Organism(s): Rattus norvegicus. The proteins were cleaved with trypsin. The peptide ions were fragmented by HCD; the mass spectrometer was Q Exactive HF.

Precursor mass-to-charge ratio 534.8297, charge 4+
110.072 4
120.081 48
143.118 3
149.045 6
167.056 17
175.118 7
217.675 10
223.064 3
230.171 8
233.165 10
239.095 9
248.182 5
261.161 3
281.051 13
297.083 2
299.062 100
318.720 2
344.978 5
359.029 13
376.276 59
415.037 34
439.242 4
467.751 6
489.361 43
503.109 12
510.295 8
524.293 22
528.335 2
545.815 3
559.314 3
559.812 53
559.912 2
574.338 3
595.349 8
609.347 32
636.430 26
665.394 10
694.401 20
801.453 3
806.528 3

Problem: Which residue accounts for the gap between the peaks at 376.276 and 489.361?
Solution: The difference is 113.085, which corresponds to leucine or isoleucine (L/I), residue mass 113.084.

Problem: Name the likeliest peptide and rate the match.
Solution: [+229.1629]-AVQHPDGLAVLGIFLK[+229.1629]
Confidence in the match: confident, 99%
Could also be: none

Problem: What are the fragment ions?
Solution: y1 376.28, y2 489.36, y3 636.43, y3++ 318.72, y5 806.53, b3 528.34, b4 665.39, b6++ 439.24, b7++ 467.75, b8++ 524.29, b9++ 559.81, b10++ 609.35, b12++ 694.40, internal-IF-CO 233.17, internal-IF 261.16, immonium H 110.07, immonium F 120.08, whole tag 230.17

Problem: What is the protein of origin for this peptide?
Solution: Carbonic anhydrase 2 (Ca2, P27139), residues 133 to 148.

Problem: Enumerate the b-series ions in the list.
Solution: b3, b4, b6, b7, b8, b9, b10 and b12.